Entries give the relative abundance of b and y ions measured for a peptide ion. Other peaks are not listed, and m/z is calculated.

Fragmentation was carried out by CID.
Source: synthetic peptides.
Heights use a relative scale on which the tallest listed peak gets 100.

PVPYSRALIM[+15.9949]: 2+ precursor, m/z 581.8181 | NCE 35
197.128 / 8 = b2
279.137 / 5 = y2
442.753 / 1 = b8^2+
483.758 / 100 = y8^2+
499.295 / 5 = b9^2+
533.292 / 2 = y9^2+
706.392 / 2 = y6
869.455 / 1 = y7
884.499 / 3 = b8
966.508 / 43 = y8
997.583 / 4 = b9

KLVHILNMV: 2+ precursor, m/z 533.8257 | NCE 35
242.186 / 1 = b2
249.127 / 14 = y2
341.255 / 15 = b3
352.745 / 2 = b6^2+
363.170 / 7 = y3
363.702 / 2 = y6^2+
409.766 / 32 = b7^2+
413.236 / 1 = y7^2+
475.286 / 100 = b8^2+
476.254 / 60 = y4
478.314 / 18 = b4
589.338 / 6 = y5
591.398 / 31 = b5
704.482 / 31 = b6
726.397 / 23 = y6
818.525 / 24 = b7
825.465 / 6 = y7
938.549 / 5 = y8
949.565 / 8 = b8

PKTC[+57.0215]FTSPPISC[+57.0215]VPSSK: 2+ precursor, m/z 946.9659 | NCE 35
321.177 / 1 = y3
327.203 / 1 = b3
418.230 / 29 = y4
487.233 / 3 = b4
517.298 / 5 = y5
634.302 / 6 = b5
677.329 / 5 = y6
688.820 / 1 = b12^2+
703.853 / 2 = y13^2+
735.349 / 12 = b6
738.355 / 1 = b13^2+
764.361 / 18 = y7
783.868 / 1 = y14^2+
786.881 / 5 = b14^2+
822.381 / 51 = b7
830.397 / 2 = b15^2+
834.392 / 3 = y15^2+
873.913 / 4 = b16^2+
877.445 / 2 = y8
898.440 / 8 = y16^2+
919.434 / 7 = b8
974.498 / 6 = y9
1071.550 / 100 = y10
1129.571 / 16 = b10
1158.582 / 26 = y11
1216.603 / 5 = b11
1259.630 / 18 = y12
1376.634 / 4 = b12
1406.698 / 8 = y13
1475.702 / 41 = b13
1566.729 / 4 = y14
1667.777 / 9 = y15

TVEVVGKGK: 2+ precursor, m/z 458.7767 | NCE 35
147.113 / 2 = y1
201.123 / 33 = b2
204.134 / 3 = y2
330.166 / 17 = b3
332.229 / 2 = y3
358.719 / 21 = y7^2+
385.724 / 1 = b8^2+
389.251 / 23 = y4
408.253 / 7 = y8^2+
429.234 / 15 = b4
488.319 / 29 = y5
528.303 / 4 = b5
585.324 / 1 = b6
587.388 / 26 = y6
716.430 / 100 = y7
770.441 / 3 = b8

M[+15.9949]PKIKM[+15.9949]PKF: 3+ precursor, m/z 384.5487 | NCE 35
166.086 / 16 = y1
269.638 / 12 = y4^2+
307.688 / 9 = b5^2+
333.686 / 6 = y5^2+
373.190 / 6 = b3
390.228 / 25 = y6^2+
391.234 / 12 = y3
454.275 / 12 = y7^2+
486.274 / 3 = b4
493.780 / 22 = b8^2+
502.802 / 100 = y8^2+
538.269 / 6 = y4
614.369 / 9 = b5

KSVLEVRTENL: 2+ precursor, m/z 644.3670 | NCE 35
216.134 / 4 = b2
246.145 / 4 = y2
279.168 / 8 = b5^2+
315.203 / 4 = b3
366.206 / 1 = y6^2+
428.287 / 10 = b4
457.277 / 3 = b8^2+
476.235 / 3 = y4
521.798 / 21 = b9^2+
557.329 / 19 = b5
578.820 / 86 = b10^2+
580.320 / 14 = y10^2+
632.336 / 27 = y5
656.398 / 8 = b6
731.405 / 70 = y6
812.499 / 11 = b7
860.447 / 77 = y7
913.547 / 3 = b8
973.531 / 70 = y8
1042.589 / 12 = b9
1072.600 / 47 = y9
1159.632 / 100 = y10

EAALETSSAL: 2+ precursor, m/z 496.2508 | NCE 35
201.087 / 3 = b2
203.139 / 6 = y2
272.124 / 2 = b3
290.171 / 4 = y3
377.203 / 21 = y4
385.208 / 5 = b4
478.251 / 100 = y5
514.251 / 48 = b5
607.293 / 12 = y6
615.298 / 27 = b6
702.330 / 7 = b7
720.377 / 4 = y7
789.362 / 10 = b8
860.400 / 60 = b9
862.452 / 1 = y9

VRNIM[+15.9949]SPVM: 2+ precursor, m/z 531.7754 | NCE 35
150.058 / 2 = y1
249.127 / 6 = y2
256.177 / 8 = b2
315.673 / 2 = b5^2+
346.180 / 37 = y3
359.189 / 3 = b6^2+
370.220 / 2 = b3
407.716 / 32 = b7^2+
433.212 / 72 = y4
457.250 / 100 = b8^2+
482.241 / 5 = y8^2+
483.304 / 16 = b4
580.247 / 8 = y5
630.339 / 80 = b5
717.371 / 65 = b6
807.374 / 7 = y7
814.424 / 5 = b7
913.492 / 56 = b8